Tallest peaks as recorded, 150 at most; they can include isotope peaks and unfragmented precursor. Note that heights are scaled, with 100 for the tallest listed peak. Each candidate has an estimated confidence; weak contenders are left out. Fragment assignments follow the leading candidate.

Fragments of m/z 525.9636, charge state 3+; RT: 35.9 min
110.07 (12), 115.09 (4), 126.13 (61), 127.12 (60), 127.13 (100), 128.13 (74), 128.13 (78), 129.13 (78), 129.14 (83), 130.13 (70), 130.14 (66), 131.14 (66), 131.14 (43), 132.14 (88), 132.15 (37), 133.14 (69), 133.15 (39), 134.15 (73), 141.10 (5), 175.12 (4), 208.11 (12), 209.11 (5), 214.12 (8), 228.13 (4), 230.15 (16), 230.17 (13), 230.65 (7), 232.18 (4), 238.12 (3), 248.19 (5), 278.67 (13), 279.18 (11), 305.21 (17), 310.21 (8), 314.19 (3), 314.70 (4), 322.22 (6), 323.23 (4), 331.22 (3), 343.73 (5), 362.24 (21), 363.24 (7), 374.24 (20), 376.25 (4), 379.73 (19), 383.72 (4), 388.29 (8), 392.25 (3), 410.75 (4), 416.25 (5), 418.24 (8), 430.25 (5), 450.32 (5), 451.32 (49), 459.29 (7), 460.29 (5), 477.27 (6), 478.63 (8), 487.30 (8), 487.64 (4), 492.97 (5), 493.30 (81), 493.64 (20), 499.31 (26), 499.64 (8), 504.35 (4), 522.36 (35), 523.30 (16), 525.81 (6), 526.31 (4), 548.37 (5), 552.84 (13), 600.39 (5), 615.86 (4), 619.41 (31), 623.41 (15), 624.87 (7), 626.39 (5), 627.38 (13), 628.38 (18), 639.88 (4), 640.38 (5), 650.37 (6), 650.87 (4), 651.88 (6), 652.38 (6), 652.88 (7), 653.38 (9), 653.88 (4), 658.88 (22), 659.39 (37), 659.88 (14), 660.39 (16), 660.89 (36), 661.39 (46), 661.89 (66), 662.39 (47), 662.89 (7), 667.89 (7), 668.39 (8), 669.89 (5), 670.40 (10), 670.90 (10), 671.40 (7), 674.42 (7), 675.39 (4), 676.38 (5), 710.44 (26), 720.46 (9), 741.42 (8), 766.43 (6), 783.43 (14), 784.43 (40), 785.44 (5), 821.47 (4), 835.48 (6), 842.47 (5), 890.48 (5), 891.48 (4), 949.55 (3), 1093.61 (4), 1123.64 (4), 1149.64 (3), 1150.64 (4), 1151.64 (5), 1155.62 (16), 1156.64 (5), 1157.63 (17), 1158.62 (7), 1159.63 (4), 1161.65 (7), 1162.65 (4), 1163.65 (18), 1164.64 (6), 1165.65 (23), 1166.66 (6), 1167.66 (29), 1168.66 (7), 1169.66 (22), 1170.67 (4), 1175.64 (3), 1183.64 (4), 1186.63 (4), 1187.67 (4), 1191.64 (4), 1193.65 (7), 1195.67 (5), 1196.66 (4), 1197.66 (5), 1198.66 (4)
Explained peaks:
| m/z | ion |
|---|---|
| 127.13 | reporter ion |
| 132.14 | reporter ion |
| 129.14 | reporter ion |
| 493.30 | p-H3PO4+++ |
| 129.13 | reporter ion |
| 128.13 | reporter ion |
| 128.13 | reporter ion |
| 134.15 | reporter ion |
| 130.13 | reporter ion |
| 133.14 | reporter ion |
| 131.14 | reporter ion |
| 130.14 | reporter ion |
| 126.13 | reporter ion |
| 127.12 | reporter ion |
| 451.32 | y1+ |
| 131.14 | reporter ion |
| 133.15 | reporter ion |
| 132.15 | reporter ion |
| 522.36 | y2+ |
| 619.41 | y3+ |
| 493.64 | p-H3PO4+++ 13C |
| 379.73 | b4-H3PO4++ |
| 305.21 | tag ion |
| 552.84 | y7++ |
| 720.46 | y4+ |
| 310.21 | y3++ |
| 418.24 | y5++ |
| 322.22 | b3-H3PO4++ |
| 835.48 | y5+ |
| 430.25 | b5-H3PO4++ |
| 504.35 | y2-H2O+ |
Proposed sequence: [TMTpro]-S[Phospho]IRDTPAK[TMTpro]
Reliability: confident, 99%
Alternative assignments: n/a
Modified residues: a TMTpro tag on the N-terminus, phosphorylation on S1 and a TMTpro tag on K8; Calculated monoisotopic mass: 1574.8679 Da; Bonds covered: 6 of 7; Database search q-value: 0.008; Observed mass: 1574.869 Da

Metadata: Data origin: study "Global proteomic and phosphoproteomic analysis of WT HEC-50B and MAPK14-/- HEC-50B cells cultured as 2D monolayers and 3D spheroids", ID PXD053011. Organism(s): Homo sapiens. CSK lysis, reduction/alkylation, LysC/trypsin digestion, TMTpro 16plex labelling, pooling, high pH reversed-phase fractionation, Fe-NTA phosphopeptide enrichment; nanoLC on Aurora C18, 100 min gradient, Orbitrap Exploris 480 turboTMTpro, HCD. Recorded for this sample: strain: HEC-50B; material: cells; time: 12 days culture; extract: phosphopeptides (Fe-NTA enrichment); mixed conditions: wild type and MAPK14 knockout, 2D monolayer and 3D spheroid; fraction: 4. The protein sample was treated with trypsin for digestion. Acquisition details: instrument Orbitrap Exploris 480, fragmentation HCD.